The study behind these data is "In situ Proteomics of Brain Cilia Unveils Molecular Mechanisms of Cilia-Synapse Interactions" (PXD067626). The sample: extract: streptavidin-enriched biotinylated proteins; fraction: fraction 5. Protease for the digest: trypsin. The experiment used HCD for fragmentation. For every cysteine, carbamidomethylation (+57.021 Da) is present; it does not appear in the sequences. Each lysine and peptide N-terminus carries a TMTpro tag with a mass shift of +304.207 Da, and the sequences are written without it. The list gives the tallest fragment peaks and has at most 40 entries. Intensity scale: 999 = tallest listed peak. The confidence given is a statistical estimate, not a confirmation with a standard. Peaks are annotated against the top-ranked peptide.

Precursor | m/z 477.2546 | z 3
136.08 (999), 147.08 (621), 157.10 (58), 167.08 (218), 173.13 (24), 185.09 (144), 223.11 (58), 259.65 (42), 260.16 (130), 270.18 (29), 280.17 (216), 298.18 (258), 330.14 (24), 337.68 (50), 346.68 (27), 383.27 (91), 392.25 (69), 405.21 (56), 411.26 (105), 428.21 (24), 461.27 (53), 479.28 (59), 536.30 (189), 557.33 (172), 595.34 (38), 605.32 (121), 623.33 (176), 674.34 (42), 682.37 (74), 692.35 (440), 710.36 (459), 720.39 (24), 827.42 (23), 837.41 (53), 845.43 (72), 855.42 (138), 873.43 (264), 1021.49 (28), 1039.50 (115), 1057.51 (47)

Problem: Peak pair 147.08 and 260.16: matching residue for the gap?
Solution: The spacing of 113.08 matches leucine or isoleucine (L/I), whose residue mass is 113.08.

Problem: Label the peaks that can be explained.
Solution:
m/z 136.08: immonium Y
m/z 147.08: y1
m/z 157.10: PS-28 internal
m/z 167.08: PS-18 internal
m/z 185.09: PS internal
m/z 260.16: y2
m/z 280.17: PSL-18 internal
m/z 298.18: PSL internal
m/z 392.25: b1
m/z 411.26: PSLL internal
m/z 461.27: b2-18
m/z 479.28: b2
m/z 536.30: b3
m/z 557.33: y5
m/z 595.34: a4
m/z 605.32: b4-18
m/z 623.33: b4
m/z 682.37: a5
m/z 692.35: b5-18
m/z 710.36: b5
m/z 720.39: y6
m/z 845.43: a6
m/z 855.42: b6-18
m/z 873.43: b6
m/z 1021.49: y10-17
m/z 1039.50: b8-18
m/z 1057.51: b8

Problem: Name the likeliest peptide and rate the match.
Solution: SSGSSYPSLLQ, probability 99%

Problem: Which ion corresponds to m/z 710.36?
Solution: It is b5 at m/z 710.36: the first 5 residues (SSGSS), charge 1+.